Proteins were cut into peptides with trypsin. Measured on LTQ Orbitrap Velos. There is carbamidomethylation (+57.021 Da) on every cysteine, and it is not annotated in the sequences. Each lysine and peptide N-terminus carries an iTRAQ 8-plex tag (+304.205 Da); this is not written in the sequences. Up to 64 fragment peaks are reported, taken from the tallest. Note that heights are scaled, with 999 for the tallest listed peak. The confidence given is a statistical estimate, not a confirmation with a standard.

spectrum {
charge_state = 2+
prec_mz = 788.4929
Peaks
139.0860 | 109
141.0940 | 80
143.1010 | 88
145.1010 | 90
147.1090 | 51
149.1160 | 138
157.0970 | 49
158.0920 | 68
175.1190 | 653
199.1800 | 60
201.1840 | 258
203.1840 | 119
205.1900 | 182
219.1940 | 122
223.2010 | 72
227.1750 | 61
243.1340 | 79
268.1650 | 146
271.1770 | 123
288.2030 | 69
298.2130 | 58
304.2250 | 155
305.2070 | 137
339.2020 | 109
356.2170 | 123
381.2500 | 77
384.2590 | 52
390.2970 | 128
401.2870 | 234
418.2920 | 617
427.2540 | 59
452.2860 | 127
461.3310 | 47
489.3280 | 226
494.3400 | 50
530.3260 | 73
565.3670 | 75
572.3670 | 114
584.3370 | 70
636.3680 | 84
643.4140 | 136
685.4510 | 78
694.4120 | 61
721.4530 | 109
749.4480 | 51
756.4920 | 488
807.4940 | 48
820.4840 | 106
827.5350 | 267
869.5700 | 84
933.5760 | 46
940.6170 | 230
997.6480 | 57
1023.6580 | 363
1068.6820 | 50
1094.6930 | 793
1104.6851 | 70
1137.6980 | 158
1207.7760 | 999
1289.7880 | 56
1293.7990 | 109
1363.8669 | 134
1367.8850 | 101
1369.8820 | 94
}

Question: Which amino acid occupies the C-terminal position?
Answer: Residue: arginine (R).

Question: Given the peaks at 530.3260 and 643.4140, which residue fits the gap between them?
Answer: It works out to 113.0880, which fits leucine or isoleucine (L/I) (residue mass 113.0841).

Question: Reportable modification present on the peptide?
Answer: Yes; oxidation on M3.

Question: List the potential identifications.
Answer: LAM(ox)LAILELLR
ID confidence: confident, 99%

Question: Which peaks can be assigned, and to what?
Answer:
y1-17	158.0920
y1	175.1190
y2-17	271.1770
y2	288.2030
internal LAI	298.2130
internal ILE	356.2170
y3-17	384.2590
a1	390.2970
y3	401.2870
b1	418.2920
internal AILE	427.2540
a2	461.3310
b2	489.3280
y4	530.3260
b3-64	572.3670
b3	636.3680
y5	643.4140
b4-64	685.4510
a4	721.4530
b4	749.4480
y6	756.4920
b5	820.4840
y7	827.5350
b6-64	869.5700
b6	933.5760
y8	940.6170
y9-64	1023.6580
y10-64	1094.6930

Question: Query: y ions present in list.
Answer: y1, y2, y3, y4, y5, y6, y7 and y8.

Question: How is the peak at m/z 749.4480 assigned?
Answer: The signal at m/z 749.4480 is annotated b4: the first 4 residues (LAML), charge 1+.

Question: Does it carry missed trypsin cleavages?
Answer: Zero missed sites.